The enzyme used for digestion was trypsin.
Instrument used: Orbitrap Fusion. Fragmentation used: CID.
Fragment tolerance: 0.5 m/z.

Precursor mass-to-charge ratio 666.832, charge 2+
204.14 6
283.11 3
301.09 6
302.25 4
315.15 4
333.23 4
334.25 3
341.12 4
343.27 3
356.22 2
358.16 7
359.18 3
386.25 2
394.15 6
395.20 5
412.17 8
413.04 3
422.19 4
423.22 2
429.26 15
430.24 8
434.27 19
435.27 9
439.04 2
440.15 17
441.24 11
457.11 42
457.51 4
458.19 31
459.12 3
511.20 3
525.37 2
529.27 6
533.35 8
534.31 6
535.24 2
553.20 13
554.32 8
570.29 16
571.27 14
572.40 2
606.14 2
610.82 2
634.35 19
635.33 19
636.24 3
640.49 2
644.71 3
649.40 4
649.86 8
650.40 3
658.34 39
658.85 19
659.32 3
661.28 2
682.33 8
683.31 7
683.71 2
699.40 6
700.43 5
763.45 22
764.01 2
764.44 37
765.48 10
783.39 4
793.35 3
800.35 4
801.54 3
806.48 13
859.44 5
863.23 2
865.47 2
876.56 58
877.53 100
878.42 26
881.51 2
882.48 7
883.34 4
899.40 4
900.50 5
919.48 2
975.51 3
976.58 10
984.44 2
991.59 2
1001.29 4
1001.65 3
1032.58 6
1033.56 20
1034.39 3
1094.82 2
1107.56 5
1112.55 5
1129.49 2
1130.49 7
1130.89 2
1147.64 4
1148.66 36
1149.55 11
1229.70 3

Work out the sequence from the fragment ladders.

Given a precursor m/z of 666.832 and a charge of 2+, the neutral mass equals 1331.649 Da.

The y ions, taken from the C-terminus, build up from water plus a proton (19.018):
y2 204.14: +185.12 = maybe A + N, or G + K/Q; order not shown
y3 333.23: +129.09 = E
y4 434.27: +101.04 = T
y5 533.35: +99.08 = V
y6 634.35: +101.00 = T
y7 763.45: +129.10 = E
y8 876.56: +113.11 = L/I
y9 975.51: +98.95 = V
y10 1032.58: +57.07 = G
y11 1147.64: +115.06 = D
From the end of the y ladder to the whole peptide (MH+): 185.02 = maybe A + N, or G + K/Q; order not shown

Starting from a proton (1.007), the b series reads from the N-terminus:
b? 301.09: +300.08 = maybe H + Y, or N + W; order not shown
b? 358.16: +57.07 = G
b? 457.11: +98.95 = V
b? 570.29: +113.18 = L/I
b? 699.40: +129.11 = E
b? 800.35: +100.95 = T
b? 899.40: +99.05 = V

The steps fix [185.02]DGVLETVTE[185.12], where a mass stands for residues that they leave open. L = Leu or Ile.

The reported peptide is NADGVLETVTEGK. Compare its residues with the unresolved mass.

185.02 = NA (calculated 185.080)
185.12 = GK (calculated 185.116)
Calculated mass 1331.657 Da; observed 1331.649 Da.

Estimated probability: 99%
Fragment ions: y2 204.14, b3-H2O 283.11, b3 301.09, y3-H2O 315.15, y3 333.23, b4-NH3 341.12, b4 358.16, a5 429.26, y4 434.27, b5-NH3 440.15, b5 457.11, y5 533.35, b6-NH3 553.20, b6 570.29, y6 634.35, b7-NH3 682.33, b7 699.40, y7 763.45, b8-NH3 783.39, b8 800.35, y8-NH3 859.44, y8 876.56, b9-H2O 881.51, b9-NH3 882.48, b9-NH3 13C 883.34, b9 899.40, y9 975.51, y10 1032.58, b11-NH3 1112.55, y11 1147.64